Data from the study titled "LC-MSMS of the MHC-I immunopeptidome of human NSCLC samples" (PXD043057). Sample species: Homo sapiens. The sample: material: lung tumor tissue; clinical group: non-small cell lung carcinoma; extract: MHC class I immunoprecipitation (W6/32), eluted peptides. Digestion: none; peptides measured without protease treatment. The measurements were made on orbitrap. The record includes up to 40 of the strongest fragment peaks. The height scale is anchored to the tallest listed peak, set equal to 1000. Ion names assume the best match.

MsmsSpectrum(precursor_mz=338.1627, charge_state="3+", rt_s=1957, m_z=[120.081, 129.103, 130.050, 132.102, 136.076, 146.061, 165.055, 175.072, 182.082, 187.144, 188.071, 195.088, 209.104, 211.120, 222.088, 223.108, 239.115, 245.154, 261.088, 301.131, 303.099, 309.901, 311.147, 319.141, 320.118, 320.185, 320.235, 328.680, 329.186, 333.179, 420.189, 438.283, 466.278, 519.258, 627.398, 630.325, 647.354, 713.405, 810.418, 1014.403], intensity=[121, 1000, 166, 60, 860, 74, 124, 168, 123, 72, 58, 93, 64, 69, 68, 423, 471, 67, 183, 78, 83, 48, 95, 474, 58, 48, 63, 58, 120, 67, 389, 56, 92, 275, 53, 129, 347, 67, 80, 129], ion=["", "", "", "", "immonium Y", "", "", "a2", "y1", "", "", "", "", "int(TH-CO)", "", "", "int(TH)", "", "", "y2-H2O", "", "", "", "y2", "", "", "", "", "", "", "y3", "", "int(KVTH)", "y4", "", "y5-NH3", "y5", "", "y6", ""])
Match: DSYKVTHY (99%)
Modifications: none
Chemical formula: C46H65N11O15
Calculated monoisotopic mass: 1011.4662 Da
Bond coverage: 6 of 7
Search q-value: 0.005
Measured neutral mass: 1011.466 Da